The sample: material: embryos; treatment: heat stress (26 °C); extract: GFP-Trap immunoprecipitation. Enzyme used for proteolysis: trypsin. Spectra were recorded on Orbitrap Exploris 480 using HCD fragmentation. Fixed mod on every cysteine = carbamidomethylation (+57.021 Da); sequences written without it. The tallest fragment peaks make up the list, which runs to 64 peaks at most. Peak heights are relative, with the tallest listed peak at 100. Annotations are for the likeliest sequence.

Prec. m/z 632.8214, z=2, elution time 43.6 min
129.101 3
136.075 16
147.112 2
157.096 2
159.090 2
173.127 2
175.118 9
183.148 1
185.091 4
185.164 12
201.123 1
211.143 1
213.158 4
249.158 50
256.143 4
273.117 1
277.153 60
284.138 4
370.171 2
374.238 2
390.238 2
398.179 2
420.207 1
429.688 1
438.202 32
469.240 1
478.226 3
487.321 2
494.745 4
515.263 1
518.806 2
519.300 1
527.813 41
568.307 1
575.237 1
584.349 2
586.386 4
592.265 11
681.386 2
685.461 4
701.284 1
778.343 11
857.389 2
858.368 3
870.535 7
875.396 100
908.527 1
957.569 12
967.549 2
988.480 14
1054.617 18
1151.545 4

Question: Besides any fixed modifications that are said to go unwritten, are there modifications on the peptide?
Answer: No modifications to list.

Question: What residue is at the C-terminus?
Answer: R, that is, arginine.

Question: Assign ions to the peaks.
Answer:
136.075  imm Y
159.090  imm W
175.118  y1
183.148  int. IP-CO
211.143  int. IP
249.158  a2
256.143  int. PW-CO
273.117  y2-NH3
277.153  b2
284.138  int. PW
390.238  b3
398.179  int. PWN
429.688  y7-NH3++
438.202  y7++
478.226  y4
494.745  y8++
575.237  y5-NH3
592.265  y5
701.284  int. PWNSTD
778.343  y6
857.389  y7-H2O
858.368  y7-NH3
875.396  y7
988.480  y8
1151.545  y9

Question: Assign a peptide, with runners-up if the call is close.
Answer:
1) IYIPWNSTDR, probability 0.99